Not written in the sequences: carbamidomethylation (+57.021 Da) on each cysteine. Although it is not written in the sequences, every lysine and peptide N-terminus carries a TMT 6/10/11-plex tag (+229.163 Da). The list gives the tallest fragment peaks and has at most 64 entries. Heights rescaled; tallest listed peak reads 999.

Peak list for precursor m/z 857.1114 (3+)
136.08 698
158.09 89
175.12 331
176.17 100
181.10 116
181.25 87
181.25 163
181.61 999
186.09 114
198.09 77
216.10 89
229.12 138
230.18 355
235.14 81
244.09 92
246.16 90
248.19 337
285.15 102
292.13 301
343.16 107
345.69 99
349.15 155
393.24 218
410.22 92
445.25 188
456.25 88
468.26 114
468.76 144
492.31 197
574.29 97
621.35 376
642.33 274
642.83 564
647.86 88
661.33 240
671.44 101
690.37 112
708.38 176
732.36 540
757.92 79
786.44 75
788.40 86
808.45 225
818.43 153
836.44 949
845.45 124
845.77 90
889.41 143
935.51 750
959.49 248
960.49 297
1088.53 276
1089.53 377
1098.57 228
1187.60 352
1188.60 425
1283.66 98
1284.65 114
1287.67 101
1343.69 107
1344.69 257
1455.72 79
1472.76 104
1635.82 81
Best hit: YVESQVYQGVVENLASEQAAR [99%]
Chemical formula: C109[13C]4H178N29[15N]O38
Calculated mass: 2568.3023 Da
Error: +3.9 ppm
Intensity explained: 62%
From protein: ATP synthase gamma chain (atpG, P0ABA8)
Precursor neutral mass: 2568.312 Da
Order taken from the database: Q18-A19
Ion assignments:
136.08 698 imm. Y
158.09 89 y1-NH3
175.12 331 y1
176.17 100 unknown
181.10 116 unknown
181.25 87 unknown
181.25 163 unknown
181.61 999 unknown
186.09 114 QG internal
198.09 77 SQ-H2O internal
216.10 89 SQ internal
229.12 138 VE internal
230.18 355 unknown
235.14 81 unknown
244.09 92 EN internal
246.16 90 y2
248.19 337 unknown
285.15 102 QGV internal
292.13 301 YQ internal
343.16 107 VEN internal
345.69 99 unknown
349.15 155 YQG internal
393.24 218 b1
410.22 92 unknown
445.25 188 y4
456.25 88 VENL internal
468.26 114 unknown
468.76 144 unknown
492.31 197 b2
574.29 97 y5
621.35 376 b3
642.33 274 unknown
642.83 564 unknown
647.86 88 unknown
661.33 240 y6
671.44 101 unknown
690.37 112 b4-H2O
708.38 176 b4
732.36 540 y7
757.92 79 unknown
786.44 75 unknown
788.40 86 unknown
808.45 225 unknown
818.43 153 b5-H2O
836.44 949 b5
845.45 124 y8
845.77 90 unknown
889.41 143 unknown
935.51 750 b6
959.49 248 y9
960.49 297 y9+i
1088.53 276 y10
1089.53 377 unknown
1098.57 228 b7
1187.60 352 y11
1188.60 425 y11+i
1283.66 98 b9
1284.65 114 b9+i
1287.67 101 unknown
1343.69 107 y13
1344.69 257 unknown
1455.72 79 unknown
1472.76 104 unknown
1635.82 81 unknown

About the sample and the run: The sample is from Escherichia coli. Sample conditions: strain: DH5-alpha; material: cell lysate digest; medium: LB broth. The peptides come from proteins digested with trypsin. The instrument was Orbitrap Fusion, and the fragmentation method was HCD.